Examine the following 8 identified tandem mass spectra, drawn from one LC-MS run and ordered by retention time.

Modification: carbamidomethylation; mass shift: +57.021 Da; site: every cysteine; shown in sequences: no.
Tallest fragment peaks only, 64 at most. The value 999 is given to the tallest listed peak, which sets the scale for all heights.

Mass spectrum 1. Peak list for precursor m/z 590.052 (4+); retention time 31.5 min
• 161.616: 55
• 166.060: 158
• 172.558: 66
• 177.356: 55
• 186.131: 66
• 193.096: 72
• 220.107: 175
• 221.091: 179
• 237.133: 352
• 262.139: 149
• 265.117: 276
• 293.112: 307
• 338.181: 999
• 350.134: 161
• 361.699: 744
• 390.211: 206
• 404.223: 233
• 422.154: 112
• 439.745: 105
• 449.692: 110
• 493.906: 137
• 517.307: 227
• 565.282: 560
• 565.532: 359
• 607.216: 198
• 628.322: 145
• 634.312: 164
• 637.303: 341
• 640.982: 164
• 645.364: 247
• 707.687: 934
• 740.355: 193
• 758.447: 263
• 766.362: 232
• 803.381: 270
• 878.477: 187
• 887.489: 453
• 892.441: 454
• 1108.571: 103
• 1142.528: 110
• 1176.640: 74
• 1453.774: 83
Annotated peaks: 237.133 is b2, 338.181 is y2, 361.699 is y5²⁺, 390.211 is b7²⁺, 439.745 is b8²⁺, 493.906 is y12³⁺, 565.282 is y19⁴⁺, 565.532 is y19⁴⁺ 13C, 634.312 is y10²⁺, 707.687 is y18³⁺, 740.355 is y12²⁺, 878.477 is b8
Plausible peptides: {"VHASRLDVPDVETTDIRDYR": 0.90}
Molecular formula: C100H161N31O35; Residues whose order the peaks leave open: A3-D7, P9-D10, V11-D15, I16-D18, Y19-R20
Probably co-isolated: YEELQITAGR, charge 2, m/z 590.30; its peaks: 293.112 is b2, 404.223 is y4, 422.154 is b3, 517.307 is y5, 645.364 is y6, 758.447 is y7, 887.489 is y8

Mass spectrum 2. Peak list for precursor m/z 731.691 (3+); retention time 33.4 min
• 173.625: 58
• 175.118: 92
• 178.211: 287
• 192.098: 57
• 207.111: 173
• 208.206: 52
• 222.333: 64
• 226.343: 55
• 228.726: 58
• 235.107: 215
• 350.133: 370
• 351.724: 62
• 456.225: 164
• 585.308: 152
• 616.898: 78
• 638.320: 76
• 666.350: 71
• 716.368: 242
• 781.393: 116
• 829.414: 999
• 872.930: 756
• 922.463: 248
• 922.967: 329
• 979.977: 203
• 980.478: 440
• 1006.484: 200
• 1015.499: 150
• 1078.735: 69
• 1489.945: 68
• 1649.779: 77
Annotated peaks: 175.118 is y1, 207.111 is a2, 235.107 is b2, 350.133 is b3, 638.320 is y11²⁺, 716.368 is y13²⁺, 829.414 is y15²⁺, 872.930 is y16²⁺, 922.463 is y17²⁺, 922.967 is y17²⁺ 13C, 979.977 is y18²⁺, 980.478 is y18²⁺ 13C, 1006.484 is y19-H2O²⁺, 1015.499 is y19²⁺
Plausible peptides: {"YADVSPEGVYSSPIENPGRR": 0.90}
Molecular formula: C95H145N27O33; Residues whose order the peaks leave open: P6-E7, G8-V9, Y10-R19

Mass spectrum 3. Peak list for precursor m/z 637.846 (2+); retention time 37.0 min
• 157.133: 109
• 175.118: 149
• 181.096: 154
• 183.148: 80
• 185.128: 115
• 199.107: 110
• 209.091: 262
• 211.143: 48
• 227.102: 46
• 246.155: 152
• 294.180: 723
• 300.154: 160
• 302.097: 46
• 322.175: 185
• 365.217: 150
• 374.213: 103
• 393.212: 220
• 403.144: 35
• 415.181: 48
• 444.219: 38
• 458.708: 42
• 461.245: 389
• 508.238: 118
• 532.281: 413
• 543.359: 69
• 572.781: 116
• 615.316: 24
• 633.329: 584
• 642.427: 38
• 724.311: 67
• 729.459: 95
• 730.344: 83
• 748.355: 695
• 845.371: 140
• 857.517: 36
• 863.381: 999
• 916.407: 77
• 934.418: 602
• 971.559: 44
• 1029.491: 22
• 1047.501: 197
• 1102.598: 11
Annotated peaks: 175.118 is y1, 543.359 is y5, 642.427 is y6, 729.459 is y7, 857.517 is y8, 971.559 is y9, 1102.598 is y10
Plausible peptides: {"TAMNQSVAAIIR": 0.90}
Molecular formula: C53H95N17O17S; Residues whose order the peaks leave open: T1-A2, A8-I11

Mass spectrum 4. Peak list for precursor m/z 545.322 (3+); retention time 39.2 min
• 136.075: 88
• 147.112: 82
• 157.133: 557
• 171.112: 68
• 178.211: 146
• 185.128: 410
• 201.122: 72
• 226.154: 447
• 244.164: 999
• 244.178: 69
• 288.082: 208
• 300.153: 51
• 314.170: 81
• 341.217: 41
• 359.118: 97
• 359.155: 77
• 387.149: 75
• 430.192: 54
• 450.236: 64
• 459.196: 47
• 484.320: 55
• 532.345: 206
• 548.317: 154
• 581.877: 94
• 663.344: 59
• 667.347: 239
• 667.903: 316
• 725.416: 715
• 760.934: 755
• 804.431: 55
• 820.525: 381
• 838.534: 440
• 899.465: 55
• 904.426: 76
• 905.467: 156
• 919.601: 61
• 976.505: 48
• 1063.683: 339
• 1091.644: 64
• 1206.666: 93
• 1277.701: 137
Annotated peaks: 147.112 is y1, 157.133 is a2, 171.112 is int(GI), 185.128 is b2, 226.154 is y2-H2O, 244.164 is y2, 288.082 is int(DGD), 300.153 is b3, 359.118 is int(ADGD), 387.149 is int(DGDV), 532.345 is y10²⁺, 581.877 is y11²⁺, 667.903 is y13²⁺, 725.416 is y14²⁺, 760.934 is y15²⁺, 820.525 is y8-H2O, 838.534 is y8, 1063.683 is y10, 1277.701 is b13
Plausible peptides: {"IADGDVPKPILTGIPK": 0.99}
Molecular formula: C75H128N18O22; Residues whose order the peaks leave open: G4-D5, P7-K8, P9-G13

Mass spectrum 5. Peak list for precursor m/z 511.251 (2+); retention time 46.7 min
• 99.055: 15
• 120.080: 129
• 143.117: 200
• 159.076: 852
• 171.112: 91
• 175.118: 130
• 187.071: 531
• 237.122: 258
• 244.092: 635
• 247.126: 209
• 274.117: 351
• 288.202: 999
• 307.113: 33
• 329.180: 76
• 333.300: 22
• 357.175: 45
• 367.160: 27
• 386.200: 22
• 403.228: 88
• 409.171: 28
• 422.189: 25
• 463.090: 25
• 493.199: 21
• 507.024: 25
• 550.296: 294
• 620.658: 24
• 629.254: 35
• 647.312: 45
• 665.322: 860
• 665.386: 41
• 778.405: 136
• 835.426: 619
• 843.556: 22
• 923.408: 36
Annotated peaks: 120.080 is imm F, 143.117 is int(GL-CO), 159.076 is a2, 171.112 is int(GL), 175.118 is y1, 187.071 is b2, 244.092 is b3, 288.202 is y2, 329.180 is a4, 357.175 is b4, 386.200 is y3-NH3, 403.228 is y3, 550.296 is y4, 647.312 is y5-H2O, 665.322 is y5, 778.405 is y6, 835.426 is y7
Plausible peptides: {"DAGLDFDIR": 0.99}
Molecular formula: C44H68N12O16; Residues whose order the peaks leave open: D1-A2

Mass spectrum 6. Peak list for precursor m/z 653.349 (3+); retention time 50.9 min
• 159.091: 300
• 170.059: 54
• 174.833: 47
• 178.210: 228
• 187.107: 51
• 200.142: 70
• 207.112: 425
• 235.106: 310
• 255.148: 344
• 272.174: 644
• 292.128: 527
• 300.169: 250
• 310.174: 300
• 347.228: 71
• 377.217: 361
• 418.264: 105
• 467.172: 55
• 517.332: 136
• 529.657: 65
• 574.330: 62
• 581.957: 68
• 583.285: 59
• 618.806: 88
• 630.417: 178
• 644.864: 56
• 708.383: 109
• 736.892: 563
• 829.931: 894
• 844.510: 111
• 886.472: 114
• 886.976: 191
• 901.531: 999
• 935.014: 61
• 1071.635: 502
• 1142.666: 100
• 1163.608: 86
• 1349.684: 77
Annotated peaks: 159.091 is imm W, 272.174 is a2, 300.169 is b2, 310.174 is y2, 708.383 is y13²⁺, 736.892 is y14²⁺, 829.931 is y15²⁺, 886.472 is y16²⁺, 886.976 is y16²⁺ 13C
Plausible peptides: {"WLWGGPDRPGQTLAIYK": 0.90}
Molecular formula: C93H136N24O23; Residues whose order the peaks leave open: G5-I15, Y16-K17
Probably co-isolated: YAGIGDVIVATVK, charge 2, m/z 653.37; its peaks: 235.106 is b2, 292.128 is b3, 347.228 is y3, 418.264 is y4, 517.332 is y5, 630.417 is y6, 844.510 is y8, 901.531 is y9, 1071.635 is y11, 1142.666 is y12

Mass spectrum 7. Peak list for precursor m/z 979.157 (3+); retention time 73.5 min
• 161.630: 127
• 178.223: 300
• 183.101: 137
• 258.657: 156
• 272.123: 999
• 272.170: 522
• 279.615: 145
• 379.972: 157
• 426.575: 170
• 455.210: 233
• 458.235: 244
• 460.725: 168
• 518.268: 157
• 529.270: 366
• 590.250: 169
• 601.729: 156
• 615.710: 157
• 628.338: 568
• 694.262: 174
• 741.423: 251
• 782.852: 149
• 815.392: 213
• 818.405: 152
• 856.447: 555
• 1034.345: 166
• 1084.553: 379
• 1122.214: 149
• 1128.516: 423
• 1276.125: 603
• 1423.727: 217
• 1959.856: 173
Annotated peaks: 272.123 is b3, 272.170 is y2, 455.210 is int(DPEI), 458.235 is y4, 529.270 is y5, 628.338 is y6, 741.423 is y7, 818.405 is y15²⁺, 856.447 is y8, 1084.553 is y10, 1276.125 is y23²⁺, 1423.727 is y13
Plausible peptides: {"DGVIPPTLNYETPDPEIDLDIVAGEPR": 0.90}
Molecular formula: C130H203N31O46; Residues whose order the peaks leave open: D1-V3, P5-T12, P13-D14, P15-I17, D18-L19, G24-E25, P26-R27

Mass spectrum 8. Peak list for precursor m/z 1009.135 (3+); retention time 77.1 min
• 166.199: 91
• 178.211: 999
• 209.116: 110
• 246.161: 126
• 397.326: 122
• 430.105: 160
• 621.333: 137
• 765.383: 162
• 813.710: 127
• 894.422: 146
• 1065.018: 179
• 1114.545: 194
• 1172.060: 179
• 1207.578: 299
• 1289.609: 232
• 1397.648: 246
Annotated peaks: 621.333 is y5, 765.383 is y7, 894.422 is y8, 1065.018 is y19²⁺, 1114.545 is y20²⁺, 1172.060 is y21²⁺, 1207.578 is y22²⁺
Plausible peptides: {"MTSEYADVLDMFRELAGTTEGSPSYVR": 0.90}
Molecular formula: C130H201N33O46S2; Residues whose order the peaks leave open: M1-Y5, L9-T19, G21-S22, P23-R27

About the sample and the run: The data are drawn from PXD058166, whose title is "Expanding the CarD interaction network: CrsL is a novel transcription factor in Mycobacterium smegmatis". Taxon: Mycolicibacterium smegmatis. FLAG pull-downs were used to find interaction partners of the essential transcription factor CarD and of ApeB in Mycobacterium smegmatis. Eluates from CarD-FLAG, ApeB-FLAG and untagged wild-type strains were analysed at exponential and stationary growth phase, one run each. Conditions of this sample: material: cells; genotype: CarD-FLAG; treatment: anhydrotetracycline induction; dose: 1 ng/mL anhydrotetracycline; time: stationary phase (24 h); medium: Middlebrook 7H9 with 0.2% glycerol and 0.05% Tween 80; extract: anti-FLAG immunoprecipitation eluate. Digestion enzyme: trypsin. Spectra were acquired by HCD fragmentation; the instrument was Orbitrap Fusion Lumos.